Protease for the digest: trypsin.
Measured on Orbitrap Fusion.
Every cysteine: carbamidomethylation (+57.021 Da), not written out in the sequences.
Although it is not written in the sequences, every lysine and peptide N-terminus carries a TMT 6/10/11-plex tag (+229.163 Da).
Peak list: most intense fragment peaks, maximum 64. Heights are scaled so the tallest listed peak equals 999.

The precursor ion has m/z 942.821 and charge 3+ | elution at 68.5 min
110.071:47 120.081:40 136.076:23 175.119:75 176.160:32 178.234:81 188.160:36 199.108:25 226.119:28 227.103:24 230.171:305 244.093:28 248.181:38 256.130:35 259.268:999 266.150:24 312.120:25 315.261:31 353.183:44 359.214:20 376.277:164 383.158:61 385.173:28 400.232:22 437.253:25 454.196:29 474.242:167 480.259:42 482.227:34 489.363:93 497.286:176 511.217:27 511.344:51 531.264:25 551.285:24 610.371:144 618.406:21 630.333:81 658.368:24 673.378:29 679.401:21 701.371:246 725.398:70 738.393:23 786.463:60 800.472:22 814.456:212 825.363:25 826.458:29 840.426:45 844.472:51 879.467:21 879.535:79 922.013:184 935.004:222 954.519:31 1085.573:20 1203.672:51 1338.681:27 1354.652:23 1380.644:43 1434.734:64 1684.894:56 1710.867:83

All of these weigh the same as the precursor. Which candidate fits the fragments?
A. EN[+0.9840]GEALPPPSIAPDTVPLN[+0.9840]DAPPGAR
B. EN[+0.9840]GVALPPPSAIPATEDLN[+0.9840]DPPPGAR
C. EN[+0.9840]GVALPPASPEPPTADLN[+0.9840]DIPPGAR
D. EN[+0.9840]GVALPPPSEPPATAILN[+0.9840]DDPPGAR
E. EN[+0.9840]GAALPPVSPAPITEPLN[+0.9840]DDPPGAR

C, EN[+0.9840]GVALPPASPEPPTADLN[+0.9840]DIPPGAR. The b and y ion matches total 6 for A, 9 for B, 13 for C, 9 for D and 6 for E.

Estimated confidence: 0.98
What each peak is: y1 (175.119), y4 (400.232), y5 (497.286), y6 (610.371), y7 (725.398), y8 (840.426), y14 (1434.734), b1 (359.214), b2 (474.242), b3 (531.264), b4 (630.333), b5 (701.371), b6 (814.456), y5-NH3 (480.259), a5 (673.378), a6 (786.463), internal PGA (226.119), internal PAS (256.130), internal PPA (266.150), internal PPAS (353.183), internal ASPE (385.173), internal PASPE (482.227), intact tag (230.171)